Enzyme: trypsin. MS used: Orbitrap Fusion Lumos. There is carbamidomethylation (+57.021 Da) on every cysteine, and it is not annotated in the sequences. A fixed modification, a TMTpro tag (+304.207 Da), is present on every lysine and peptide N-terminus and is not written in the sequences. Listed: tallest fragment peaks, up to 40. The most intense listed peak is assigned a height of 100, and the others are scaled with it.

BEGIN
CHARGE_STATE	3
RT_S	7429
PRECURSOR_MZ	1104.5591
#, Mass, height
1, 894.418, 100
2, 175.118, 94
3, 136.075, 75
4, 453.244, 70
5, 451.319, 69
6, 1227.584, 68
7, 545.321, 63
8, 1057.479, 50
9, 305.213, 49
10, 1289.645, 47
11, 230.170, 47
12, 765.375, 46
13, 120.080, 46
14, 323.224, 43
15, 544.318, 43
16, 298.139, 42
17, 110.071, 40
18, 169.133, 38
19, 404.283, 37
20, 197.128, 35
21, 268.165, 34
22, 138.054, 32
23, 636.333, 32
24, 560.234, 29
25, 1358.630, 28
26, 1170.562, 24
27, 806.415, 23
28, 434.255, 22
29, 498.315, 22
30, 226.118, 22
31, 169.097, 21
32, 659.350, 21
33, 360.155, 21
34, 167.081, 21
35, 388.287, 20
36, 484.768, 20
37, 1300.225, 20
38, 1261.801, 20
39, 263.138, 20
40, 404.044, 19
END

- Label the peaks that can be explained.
  120.080 = Imm-F; 136.075 = Imm-Y; 169.097 = internal PA; 169.133 = internal PV-CO; 175.118 = y1+; 197.128 = internal PV; 268.165 = internal PVA; 298.139 = internal PAE; 305.213 = tag ion; 434.255 = b1+; 453.244 = internal PVANA; 544.318 = y4+; 560.234 = internal PAEFD; 636.333 = b3+; 659.350 = y5+; 765.375 = b4+; 806.415 = y6+; 894.418 = b5+; 1057.479 = b6+; 1170.562 = b7+; 1227.584 = b8+; 1289.645 = y11+; 1358.630 = b9+

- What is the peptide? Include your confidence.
  EMAEEYLGMPVANAVISVPAEFDLQQR - 99%

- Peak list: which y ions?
  y1, y4, y5, y6 and y11.

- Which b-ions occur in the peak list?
  b1, b3, b4, b5, b6, b7, b8 and b9.

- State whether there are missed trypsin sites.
  Zero missed sites.

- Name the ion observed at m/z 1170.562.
  The signal at m/z 1170.562 is annotated b7+: the first 7 residues (EMAEEYL), charge 1+.